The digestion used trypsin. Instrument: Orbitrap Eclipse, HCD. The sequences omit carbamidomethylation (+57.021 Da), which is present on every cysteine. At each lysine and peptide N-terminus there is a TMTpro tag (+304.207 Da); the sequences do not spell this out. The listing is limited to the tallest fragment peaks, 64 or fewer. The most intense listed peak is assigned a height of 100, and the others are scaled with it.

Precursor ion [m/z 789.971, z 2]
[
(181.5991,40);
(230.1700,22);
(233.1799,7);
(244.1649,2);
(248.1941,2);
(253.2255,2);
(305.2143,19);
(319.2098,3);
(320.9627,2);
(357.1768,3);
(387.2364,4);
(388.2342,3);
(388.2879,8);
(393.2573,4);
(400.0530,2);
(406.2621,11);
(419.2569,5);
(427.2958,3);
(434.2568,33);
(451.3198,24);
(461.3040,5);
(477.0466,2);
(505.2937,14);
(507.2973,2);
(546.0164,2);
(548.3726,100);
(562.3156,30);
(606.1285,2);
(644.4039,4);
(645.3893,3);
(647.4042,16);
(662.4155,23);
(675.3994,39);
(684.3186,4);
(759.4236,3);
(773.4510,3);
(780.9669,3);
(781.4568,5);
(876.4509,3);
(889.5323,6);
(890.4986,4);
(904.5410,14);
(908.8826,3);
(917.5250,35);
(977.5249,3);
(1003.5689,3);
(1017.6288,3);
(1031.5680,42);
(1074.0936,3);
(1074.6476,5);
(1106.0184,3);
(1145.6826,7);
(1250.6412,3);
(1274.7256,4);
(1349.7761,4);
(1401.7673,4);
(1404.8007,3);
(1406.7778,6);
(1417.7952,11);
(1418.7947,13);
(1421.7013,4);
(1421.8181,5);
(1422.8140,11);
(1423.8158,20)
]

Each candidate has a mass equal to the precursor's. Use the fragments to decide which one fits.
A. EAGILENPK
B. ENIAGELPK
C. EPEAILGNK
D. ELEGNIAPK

The answer is A.

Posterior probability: 99%
Annotated peaks: whole tag at 305.2143, internal LEN at 357.1768, a1 at 406.2621, b1 at 434.2568, y1 at 451.3198, b2 at 505.2937, y2 at 548.3726, b3 at 562.3156, y3-18 at 644.4039, y3-17 at 645.3893, a4 at 647.4042, y3 at 662.4155, b4 at 675.3994, y4-18 at 773.4510, precursor-18(2+) at 780.9669, precursor-17(2+) at 781.4568, a6 at 889.5323, y5 at 904.5410, b6 at 917.5250, a7 at 1003.5689, y6 at 1017.6288, b7 at 1031.5680, y7 at 1074.6476, y8 at 1145.6826